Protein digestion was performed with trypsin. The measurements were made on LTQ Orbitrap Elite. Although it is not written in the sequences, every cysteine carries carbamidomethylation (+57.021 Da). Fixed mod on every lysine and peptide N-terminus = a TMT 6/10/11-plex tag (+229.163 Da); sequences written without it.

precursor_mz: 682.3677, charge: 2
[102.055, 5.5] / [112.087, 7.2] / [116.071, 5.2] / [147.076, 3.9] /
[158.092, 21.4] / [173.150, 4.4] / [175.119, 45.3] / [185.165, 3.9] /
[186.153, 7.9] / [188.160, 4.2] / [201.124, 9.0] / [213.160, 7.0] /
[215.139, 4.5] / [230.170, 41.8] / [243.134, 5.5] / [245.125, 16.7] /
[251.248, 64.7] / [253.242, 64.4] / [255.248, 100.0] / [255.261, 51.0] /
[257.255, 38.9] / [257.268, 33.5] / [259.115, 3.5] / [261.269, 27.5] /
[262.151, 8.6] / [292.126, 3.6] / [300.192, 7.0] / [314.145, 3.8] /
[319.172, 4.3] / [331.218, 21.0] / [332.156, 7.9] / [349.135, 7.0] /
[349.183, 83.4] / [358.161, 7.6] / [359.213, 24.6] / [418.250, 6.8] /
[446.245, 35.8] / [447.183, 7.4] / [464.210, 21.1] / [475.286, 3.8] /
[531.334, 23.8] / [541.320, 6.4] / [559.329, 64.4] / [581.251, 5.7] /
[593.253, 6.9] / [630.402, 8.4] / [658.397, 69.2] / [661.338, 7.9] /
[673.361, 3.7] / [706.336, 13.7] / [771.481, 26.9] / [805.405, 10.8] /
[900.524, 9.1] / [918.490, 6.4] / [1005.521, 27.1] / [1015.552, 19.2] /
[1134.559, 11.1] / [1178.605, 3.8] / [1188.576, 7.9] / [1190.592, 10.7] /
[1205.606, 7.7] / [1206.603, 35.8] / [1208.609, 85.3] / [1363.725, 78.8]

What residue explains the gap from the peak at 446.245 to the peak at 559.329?
The gap amounts to 113.084; the matching residue is leucine or isoleucine (L/I) at residue mass 113.084.

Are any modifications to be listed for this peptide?
No, none.

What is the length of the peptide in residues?
10 residues long.

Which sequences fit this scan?
ESLVLEDSSR (prob. 99%)

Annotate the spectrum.
349.183 y3, 1363.725 parent, 658.397 b4, 559.329 b3, 175.119 y1, 230.170 intact tag, 446.245 b2, 1005.521 y9, 771.481 b5, 359.213 b1, 531.334 a3, 158.092 y1-17, 464.210 y4, 331.218 a1, 1015.552 b7, 245.125 y2-17, 706.336 y6, 805.405 y7, 900.524 b6, 201.124 internal SL, 262.151 y2, 630.402 a4, 332.156 y3-17, 358.161 internal LED, 447.183 y4-17, 112.087 R-17 immonium, 300.192 internal SLV, 213.160 internal LV, 593.253 y5, 418.250 a2, 541.320 b3-18, 918.490 y8, 243.134 internal LE, 102.055 E immonium, 215.139 internal LE-28, 185.165 internal LV-28, 673.361 parent-18(2+)